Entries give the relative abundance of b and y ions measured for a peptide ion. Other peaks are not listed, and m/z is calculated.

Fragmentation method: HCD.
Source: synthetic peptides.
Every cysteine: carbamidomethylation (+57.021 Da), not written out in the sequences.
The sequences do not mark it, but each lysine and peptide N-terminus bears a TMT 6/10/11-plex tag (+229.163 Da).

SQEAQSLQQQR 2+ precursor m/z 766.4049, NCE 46
175.12 709 y(1)
303.18 150 y(2)
317.20 490 b(1)
431.24 130 y(3)
445.26 440 b(2)
559.29 110 y(4)
574.30 999 b(3)
645.34 639 b(4)
672.38 90 y(5)
759.41 130 y(6)
773.40 539 b(5)
860.43 430 b(6)
887.47 70 y(7)
958.51 200 y(8)
973.52 80 b(7)
1087.55 60 y(9)
1101.57 40 b(8)
1215.61 50 y(10)

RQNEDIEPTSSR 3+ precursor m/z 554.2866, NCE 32
175.12 100 y(1)
262.15 20 y(2)
274.15 80 y(5)^2+
314.69 40 b(3)^2+
349.18 30 y(3)
379.21 70 b(4)^2+
386.27 20 b(1)
436.72 999 b(5)^2+
450.23 50 y(4)
493.27 100 b(6)^2+
547.28 529 y(5)
557.79 500 b(7)^2+
606.31 50 b(8)^2+
656.84 100 b(9)^2+
676.33 150 y(6)
700.35 40 b(10)^2+
743.87 50 b(11)^2+
789.41 350 y(7)
872.44 40 b(5)
904.44 60 y(8)
1114.57 40 b(7)

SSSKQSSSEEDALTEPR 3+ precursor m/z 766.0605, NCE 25
175.12 42 y(1)
272.17 789 y(2)
317.20 21 b(1)
401.21 11 y(3)
404.23 11 b(2)
424.77 21 b(4)^2+
488.80 42 b(5)^2+
502.26 21 y(4)
532.31 42 b(6)^2+
575.83 21 b(7)^2+
619.34 42 b(8)^2+
683.86 74 b(9)^2+
686.38 284 y(6)
801.41 42 y(7)
805.90 589 b(11)^2+
841.42 95 b(12)^2+
897.96 105 b(13)^2+
930.45 32 y(8)
948.48 63 b(14)^2+
990.49 42 y(16)^2+
1013.00 999 b(15)^2+
1061.53 32 b(16)^2+
1320.59 21 y(12)

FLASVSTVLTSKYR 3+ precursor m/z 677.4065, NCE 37
175.12 705 y(1)
338.18 118 y(2)
377.24 999 b(1)
391.74 88 y(4)^2+
442.26 147 y(5)^2+
490.32 617 b(2)
498.81 264 y(6)^2+
548.34 235 y(7)^2+
561.36 617 b(3)
598.86 118 y(8)^2+
642.38 294 y(9)^2+
648.39 940 b(4)
691.91 88 y(10)^2+
695.44 118 y(3)
735.43 470 y(11)^2+
747.46 441 b(5)
770.95 911 y(12)^2+
782.47 264 y(4)
827.49 881 y(13)^2+
834.49 294 b(6)
847.02 118 b(12)^2+
883.52 735 y(5)
928.55 529 b(13)^2+
935.54 353 b(7)
996.60 617 y(6)
1034.61 147 b(8)
1095.67 235 y(7)
1147.69 59 b(9)
1196.72 176 y(8)
1283.75 264 y(9)

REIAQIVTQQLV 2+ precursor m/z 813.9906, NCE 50
118.09 125 y(1)
231.17 89 y(2)
359.23 54 y(3)
386.27 321 b(1)
470.79 285 b(6)^2+
515.31 214 b(2)
520.33 71 b(7)^2+
628.40 143 b(3)
699.44 535 b(4)
755.45 18 b(11)^2+
800.49 125 y(7)
827.49 999 b(5)
940.58 161 b(6)
1039.65 36 b(7)
1140.69 18 b(8)

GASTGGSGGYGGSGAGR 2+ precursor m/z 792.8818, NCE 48
175.12 859 y(1)
232.14 150 y(2)
287.19 999 b(1)
303.18 130 y(3)
358.23 649 b(2)
360.20 230 y(4)
445.26 509 b(3)
447.23 90 y(5)
504.25 90 y(6)
546.31 190 b(4)
561.27 170 y(7)
603.33 240 b(5)
660.35 300 b(6)
747.38 200 b(7)
804.40 260 b(8)
838.38 120 y(10)
861.43 639 b(9)
1024.49 70 b(10)
1039.46 170 y(13)